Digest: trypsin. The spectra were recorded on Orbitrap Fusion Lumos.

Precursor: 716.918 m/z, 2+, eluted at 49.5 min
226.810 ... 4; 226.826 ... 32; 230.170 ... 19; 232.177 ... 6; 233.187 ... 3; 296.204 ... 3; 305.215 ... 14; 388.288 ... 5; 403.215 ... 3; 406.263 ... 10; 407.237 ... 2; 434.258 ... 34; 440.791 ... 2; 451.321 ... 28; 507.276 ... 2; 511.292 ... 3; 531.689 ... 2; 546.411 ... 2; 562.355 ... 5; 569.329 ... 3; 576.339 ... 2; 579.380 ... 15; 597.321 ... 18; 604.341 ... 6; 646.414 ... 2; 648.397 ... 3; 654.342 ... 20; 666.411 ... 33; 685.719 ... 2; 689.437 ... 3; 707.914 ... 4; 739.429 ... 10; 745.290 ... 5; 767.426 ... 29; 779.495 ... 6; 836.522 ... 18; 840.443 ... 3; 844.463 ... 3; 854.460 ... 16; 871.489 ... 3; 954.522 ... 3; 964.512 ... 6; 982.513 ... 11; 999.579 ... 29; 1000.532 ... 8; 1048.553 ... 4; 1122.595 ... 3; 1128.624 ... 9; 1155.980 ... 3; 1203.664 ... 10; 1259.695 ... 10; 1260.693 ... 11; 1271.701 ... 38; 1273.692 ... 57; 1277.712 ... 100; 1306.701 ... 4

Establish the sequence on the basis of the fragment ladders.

The 2+ precursor at m/z 716.918 corresponds to a neutral mass of 1431.821 Da.

The y series is read from the C-terminus and starts from water plus a proton (19.018):
y1 451.321: +432.303 = K(+304.21)
y2 579.380: +128.059 = Q
y3 666.411: +87.031 = S
y4 779.495: +113.084 = L/I
y5 836.522: +57.027 = G
y6 999.579: +163.057 = Y
Gap from the last y ion to MH+: 433.25 = E with the terminal +304.21

b-ion ladder, read starting at the N-terminus, from a single proton (1.007):
b1 434.258: +433.251 = E with the terminal +304.21
b2 597.321: +163.063 = Y
b3 654.342: +57.021 = G
b4 767.426: +113.084 = L/I
b5 854.460: +87.034 = S
b6 982.513: +128.053 = Q
Subtract the last b ion from the whole peptide (MH+, less water): 432.31 = K(+304.21)

The peptide matched here is [TMTpro]-EYGLSQK[TMTpro]; its mass is calculated as 1431.822 Da. Note that the steps do not separate L from I.

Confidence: 99%
Fragment annotation: y1 = 451.321, y2 = 579.380, y3 = 666.411, y4 = 779.495, y5 = 836.522, y6 = 999.579, b1 = 434.258, b2 = 597.321, b3 = 654.342, b4 = 767.426, b5 = 854.460, b6 = 982.513, y2-NH3 = 562.355, y3-H2O = 648.397, b6-H2O = 964.512, a1 = 406.263, a2 = 569.329, a4 = 739.429, a6 = 954.522, prec-H2O 2+ = 707.914, intact tag = 305.215